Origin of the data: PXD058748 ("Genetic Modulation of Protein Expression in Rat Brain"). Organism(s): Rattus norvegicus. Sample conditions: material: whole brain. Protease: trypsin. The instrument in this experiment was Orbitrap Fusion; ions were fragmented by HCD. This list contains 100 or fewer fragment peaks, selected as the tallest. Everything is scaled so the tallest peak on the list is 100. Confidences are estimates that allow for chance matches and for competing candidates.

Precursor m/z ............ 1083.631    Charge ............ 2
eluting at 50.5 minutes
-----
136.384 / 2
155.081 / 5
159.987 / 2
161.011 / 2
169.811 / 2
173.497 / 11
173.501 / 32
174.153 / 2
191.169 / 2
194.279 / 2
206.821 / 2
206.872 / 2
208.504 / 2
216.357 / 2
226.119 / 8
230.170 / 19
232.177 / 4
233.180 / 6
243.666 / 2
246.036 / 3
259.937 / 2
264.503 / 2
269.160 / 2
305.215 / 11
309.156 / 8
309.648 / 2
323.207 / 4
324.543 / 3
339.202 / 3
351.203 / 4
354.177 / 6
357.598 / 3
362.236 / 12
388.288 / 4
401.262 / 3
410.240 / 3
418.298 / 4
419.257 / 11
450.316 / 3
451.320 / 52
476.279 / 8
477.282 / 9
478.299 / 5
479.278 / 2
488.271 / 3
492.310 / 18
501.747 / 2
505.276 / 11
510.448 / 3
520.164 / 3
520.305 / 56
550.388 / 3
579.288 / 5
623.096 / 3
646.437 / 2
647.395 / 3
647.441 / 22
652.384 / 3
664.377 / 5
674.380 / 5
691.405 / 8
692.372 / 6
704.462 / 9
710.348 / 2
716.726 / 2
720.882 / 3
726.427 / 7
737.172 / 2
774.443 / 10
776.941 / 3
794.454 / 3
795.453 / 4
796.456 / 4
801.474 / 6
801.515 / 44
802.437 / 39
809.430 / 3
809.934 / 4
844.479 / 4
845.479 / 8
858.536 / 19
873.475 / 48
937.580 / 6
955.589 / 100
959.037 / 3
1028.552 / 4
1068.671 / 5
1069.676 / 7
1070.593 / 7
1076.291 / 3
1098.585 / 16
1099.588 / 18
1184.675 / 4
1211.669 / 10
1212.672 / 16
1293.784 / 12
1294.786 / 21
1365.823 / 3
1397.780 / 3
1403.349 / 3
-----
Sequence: (tmtpro)-GGTPGQAPGALPGPGPVK(tmtpro)
Chance of being right: 0.99
Formula: C85[13C]14H162N22[15N]4O27 | Calculated monoisotopic mass: 2165.2454 Da | Order not fixed by the main ion series: P4-G5, P8-A10
Identified fragments: 155.08 int PG, 226.12 int APG, 305.22 intact tag, 309.16 int PGPG, 339.20 int PGAL, 351.20 int PGPV, 354.18 int PGQA, 362.24 b1, 419.26 b2, 451.32 y1, 492.31 a3, 505.28 int PGPGPV, 520.31 b3, 550.39 y2, 647.40 y11^2, 647.44 y3, 674.38 b5, 704.46 y4, 774.44 a6, 801.52 y5, 802.44 b6, 845.48 a7, 858.54 y6, 873.48 b7, 955.59 y7, 1068.67 y8, 1070.59 a10, 1098.59 b10, 1099.59 b10+i, 1211.67 b11, 1293.78 y11